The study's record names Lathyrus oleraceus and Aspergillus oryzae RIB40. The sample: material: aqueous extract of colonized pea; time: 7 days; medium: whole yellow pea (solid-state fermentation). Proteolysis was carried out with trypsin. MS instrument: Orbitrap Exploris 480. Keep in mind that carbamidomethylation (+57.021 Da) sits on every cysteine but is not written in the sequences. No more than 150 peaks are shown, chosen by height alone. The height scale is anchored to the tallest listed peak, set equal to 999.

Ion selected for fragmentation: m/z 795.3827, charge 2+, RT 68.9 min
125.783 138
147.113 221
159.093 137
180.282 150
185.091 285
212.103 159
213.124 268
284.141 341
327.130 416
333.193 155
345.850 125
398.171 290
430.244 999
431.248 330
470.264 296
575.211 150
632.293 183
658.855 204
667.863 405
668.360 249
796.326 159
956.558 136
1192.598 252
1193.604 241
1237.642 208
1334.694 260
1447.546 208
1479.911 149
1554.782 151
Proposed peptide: DPNASGDYNLLPWK [strong, 90%]
Modified residues: none
Calculated monoisotopic mass: 1588.7522 Da
Precursor mass error: -0.8 ppm
Matched intensity: 53%
Bonds covered: 5 of 13
Neutral mass: 1588.751 Da
Order not shown by the fragments: D1-N3, S5-L11
Identified fragments:
m/z 147.113: y1
m/z 333.193: y2
m/z 430.244: y3
m/z 1192.598: y10
m/z 327.130: b3
m/z 398.171: b4
m/z 185.091: a2
m/z 212.103: int. PN
m/z 284.141: int. PW
m/z 159.093: imm(W)
m/z 431.248: y3+i
m/z 1193.604: y10+i